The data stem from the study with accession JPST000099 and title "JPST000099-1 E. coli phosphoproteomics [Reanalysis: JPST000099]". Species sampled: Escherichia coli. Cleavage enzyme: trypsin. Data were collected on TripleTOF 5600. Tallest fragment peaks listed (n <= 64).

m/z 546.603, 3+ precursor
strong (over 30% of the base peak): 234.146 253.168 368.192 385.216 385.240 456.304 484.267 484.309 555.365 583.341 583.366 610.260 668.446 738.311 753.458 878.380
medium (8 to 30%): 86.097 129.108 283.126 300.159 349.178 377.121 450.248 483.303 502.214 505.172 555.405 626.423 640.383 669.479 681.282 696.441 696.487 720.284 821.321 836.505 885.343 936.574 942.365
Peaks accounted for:
86.097 L/I immonium
234.146 y2
253.168 b2-NH3
349.178 y3
368.192 b3-NH3
385.216 b3
555.365 a5
583.366 b5
610.260 y5
668.446 a6
681.282 y6
696.441 b6
720.284 y7-H2O
738.311 y7
753.458 b7
836.505 b8-CH4SO
885.343 y8
942.365 y9
Interpretation: LRDVVIGM[Oxidation]GAC[Carbamidomethyl]TDSK 99%
Chemical formula: C66H116N20O24S2 | Calculated mass: 1636.7913 Da | Bonds covered: 9 of 14 | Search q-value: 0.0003 | Protein's organism: Escherichia coli | Order taken from the database: L1-D3, C11-T12, S14-K15